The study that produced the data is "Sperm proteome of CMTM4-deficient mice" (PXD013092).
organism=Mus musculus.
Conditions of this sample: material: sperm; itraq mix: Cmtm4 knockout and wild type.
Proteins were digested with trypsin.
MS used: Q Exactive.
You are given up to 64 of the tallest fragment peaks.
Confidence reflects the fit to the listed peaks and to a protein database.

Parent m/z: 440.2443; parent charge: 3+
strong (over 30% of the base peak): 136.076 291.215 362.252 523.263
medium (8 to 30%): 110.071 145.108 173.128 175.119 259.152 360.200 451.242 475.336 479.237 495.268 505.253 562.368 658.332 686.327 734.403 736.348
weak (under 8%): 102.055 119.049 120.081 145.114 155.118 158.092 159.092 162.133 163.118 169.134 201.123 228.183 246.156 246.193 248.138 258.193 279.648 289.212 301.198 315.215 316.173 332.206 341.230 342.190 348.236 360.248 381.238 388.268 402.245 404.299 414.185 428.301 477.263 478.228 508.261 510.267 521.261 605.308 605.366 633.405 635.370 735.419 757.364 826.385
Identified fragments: 291.215 (y1); 362.252 (y2); 475.336 (y3); 562.368 (y4); 633.405 (y5); 259.152 (b1); 360.200 (b2); 523.263 (b3); 686.327 (b4); 757.364 (b5); 342.190 (b2-H2O); 505.253 (b3-H2O); 826.385 (b6-H2O); 332.206 (a2); 495.268 (a3); 658.332 (a4); 173.128 (int SI-CO); 201.123 (int SI); 136.076 (imm Y); 145.108 (whole tag)
Peptide matches:
1) [+144.1021]-NTYYASIAK[+144.1021] | very high
Chemical formula: C55[13C]6H95N13[15N]2O17; Calculated mass: 1317.7172 Da; Share of listed intensity explained: 70%; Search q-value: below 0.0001; Source protein: Medium-chain specific acyl-CoA dehydrogenase, mitochondrial (Acadm, P45952); Species: Mus musculus; Order not fixed by the main ion series: none